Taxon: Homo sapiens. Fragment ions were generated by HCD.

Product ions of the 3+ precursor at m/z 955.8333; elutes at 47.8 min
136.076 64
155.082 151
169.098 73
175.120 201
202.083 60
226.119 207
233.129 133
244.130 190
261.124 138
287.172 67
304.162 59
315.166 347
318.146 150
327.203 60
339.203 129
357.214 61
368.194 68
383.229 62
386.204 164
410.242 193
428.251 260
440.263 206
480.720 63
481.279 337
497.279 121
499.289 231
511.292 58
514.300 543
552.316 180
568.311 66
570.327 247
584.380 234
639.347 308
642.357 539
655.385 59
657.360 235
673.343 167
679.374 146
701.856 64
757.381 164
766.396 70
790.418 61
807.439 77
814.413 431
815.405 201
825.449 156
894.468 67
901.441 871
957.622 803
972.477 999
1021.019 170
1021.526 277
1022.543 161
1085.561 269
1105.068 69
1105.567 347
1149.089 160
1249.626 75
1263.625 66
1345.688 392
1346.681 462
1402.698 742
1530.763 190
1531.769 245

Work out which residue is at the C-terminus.
R (arginine).

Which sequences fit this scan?
ATAALAASPAPVSNLQGPYLASGDQPLER
Confidence: firm

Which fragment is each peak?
{"immonium Y": 136.08, "b(2)-18": 155.08, "internal PA": 169.10, "y(1)": 175.12, "internal SN": 202.08, "b(3)-18": 226.12, "internal PY-28": 233.13, "b(3)": 244.13, "internal PY": 261.12, "a(4)": 287.17, "y(2)": 304.16, "b(4)": 315.17, "internal GPY": 318.15, "internal AALA": 327.20, "internal QPL": 339.20, "internal TAAL": 357.21, "b(5)-18": 410.24, "b(5)": 428.25, "b(6)-18": 481.28, "y(4)-17": 497.28, "b(6)": 499.29, "internal PVSNL": 511.29, "y(4)": 514.30, "b(7)-18": 552.32, "b(7)": 570.33, "b(8)-18": 639.35, "y(5)": 642.36, "b(8)": 657.36, "y(12)^2": 673.34, "y(13)^2": 701.86, "y(6)": 757.38, "b(10)-18": 807.44, "y(7)": 814.41, "b(10)": 825.45, "y(8)": 901.44, "y(9)": 972.48, "y(19)^2": 1021.02, "y(19)^2+i": 1021.53, "y(10)": 1085.56, "y(21)^2": 1105.07, "y(12)": 1345.69, "y(12)+i": 1346.68, "y(13)": 1402.70, "y(14)": 1530.76, "y(14)+i": 1531.77}

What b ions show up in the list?
b3, b4, b5, b6, b7, b8 and b10.

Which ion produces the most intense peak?
Ion y(9) is the peak at m/z 972.477: the last 9 residues (ASGDQPLER), charge 1+.

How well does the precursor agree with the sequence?
The calculated m/z is 955.8296, so the error is +3.9 ppm.

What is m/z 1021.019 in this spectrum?
That peak, m/z 1021.019, is y(19)^2: the last 19 residues (PVSNLQGPYLASGDQPLER), charge 2+.